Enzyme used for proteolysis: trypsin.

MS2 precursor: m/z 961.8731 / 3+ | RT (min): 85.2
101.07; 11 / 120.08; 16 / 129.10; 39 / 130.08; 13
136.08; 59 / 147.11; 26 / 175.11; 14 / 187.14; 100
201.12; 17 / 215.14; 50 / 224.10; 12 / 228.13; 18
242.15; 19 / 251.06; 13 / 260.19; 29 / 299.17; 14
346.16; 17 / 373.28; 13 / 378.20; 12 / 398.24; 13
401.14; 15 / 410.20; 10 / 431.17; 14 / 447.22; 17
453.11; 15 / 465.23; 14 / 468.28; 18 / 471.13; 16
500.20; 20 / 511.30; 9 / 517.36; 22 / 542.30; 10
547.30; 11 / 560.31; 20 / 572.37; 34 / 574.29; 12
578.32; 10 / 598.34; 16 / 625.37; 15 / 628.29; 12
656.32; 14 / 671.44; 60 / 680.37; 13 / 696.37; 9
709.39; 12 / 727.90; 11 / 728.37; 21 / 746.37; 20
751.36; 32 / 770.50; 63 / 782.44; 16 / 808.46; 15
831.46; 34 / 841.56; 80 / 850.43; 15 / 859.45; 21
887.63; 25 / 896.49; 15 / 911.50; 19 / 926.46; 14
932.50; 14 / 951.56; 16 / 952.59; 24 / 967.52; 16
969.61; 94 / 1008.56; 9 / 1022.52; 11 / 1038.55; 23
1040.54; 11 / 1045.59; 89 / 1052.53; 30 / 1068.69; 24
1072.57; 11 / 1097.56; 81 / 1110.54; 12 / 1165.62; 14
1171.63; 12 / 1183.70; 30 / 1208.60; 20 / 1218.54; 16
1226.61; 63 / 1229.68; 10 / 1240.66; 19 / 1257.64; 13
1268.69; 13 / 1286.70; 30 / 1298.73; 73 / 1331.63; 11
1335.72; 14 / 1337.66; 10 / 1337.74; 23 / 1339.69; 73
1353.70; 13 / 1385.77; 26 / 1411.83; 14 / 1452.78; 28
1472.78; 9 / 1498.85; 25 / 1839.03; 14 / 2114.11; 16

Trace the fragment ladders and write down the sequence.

Given a precursor m/z of 961.8731 and a charge of 3+, the neutral mass equals 2882.597 Da.

y series, read from the C-terminus, beginning at water plus a proton (19.018):
y1 147.11: +128.09 = K
y2 260.19: +113.08 = L/I
y3 373.28: +113.09 = L/I
y5 572.37: +199.09 = possibly A + Q (order not shown)
y6 671.44: +99.07 = V
y8 841.56: +170.12 = possibly A + V, or G + L/I (order not shown)
y9 969.61: +128.05 = Q
y10 1068.69: +99.08 = V
y11 1183.70: +115.01 = D
y12 1298.73: +115.03 = D
y13 1411.83: +113.10 = L/I
y14 1498.85: +87.02 = S
y(n) 1839.03: +340.18 = residues left unassigned
Intact peptide (MH+) less the final y ion: 1044.57 = residues left unassigned

From a start of one proton (1.007), the b ions read from the N-terminal end:
b2 215.14: +214.13 = possibly L/I + T (order not shown)
b3 378.20: +163.06 = Y
b4 465.23: +87.03 = S
b5 578.32: +113.09 = L/I
b(n) 932.50: +354.18 = residues left unassigned
b(n) 1045.59: +113.09 = L/I
b(n) 1229.68: +184.09 = possibly P + S (order not shown)
b(n) 1286.70: +57.02 = G
b(n) 1385.77: +99.07 = V
b(n) 2114.11: +728.34 = residues left unassigned

Between the cleavages of b 2114.11 and y 841.56, by the precursor mass: 71.06 = A
Between the cleavages of b 2114.11 and y 671.44, by the precursor mass: 99.06 = V

These steps get as far as [214.13]YSL[354.18]L[184.09]GVSLDDVQAVV[199.09]LLK, leaving the gaps open. Read L as L or I.

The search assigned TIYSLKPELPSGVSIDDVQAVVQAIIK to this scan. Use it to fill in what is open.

214.13: TI, 214.132 by calculation
354.18: KPE, 354.190 by calculation
184.09: PS, 184.085 by calculation
199.09: QA, 199.096 by calculation
Whole peptide: calculated 2882.600 Da, measured 2882.597.

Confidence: confident, 99%
Labelled peaks: imm Q 101.07, imm Y 136.08, y1 147.11, y3(2+) 187.14, b2 215.14, y2 260.19, y3 373.28, b3 378.20, internal VQAV 398.24, internal SIDD 431.17, b4-H2O 447.22, b4 465.23, internal LKPE 468.28, b5-H2O 560.31, y5 572.37, b5 578.32, y6 671.44, b14-H2O(2+) 727.90, y8 841.56, y18-NH3(2+) 911.50, b8 932.50, y9-NH3 952.59, y9 969.61, b9 1045.59, y10 1068.69, y11 1183.70, b11 1229.68, b12-H2O 1268.69, b12 1286.70, y12 1298.73, b13 1385.77, y13 1411.83, b14 1472.78, y14 1498.85, y18 1839.03, b20 2114.11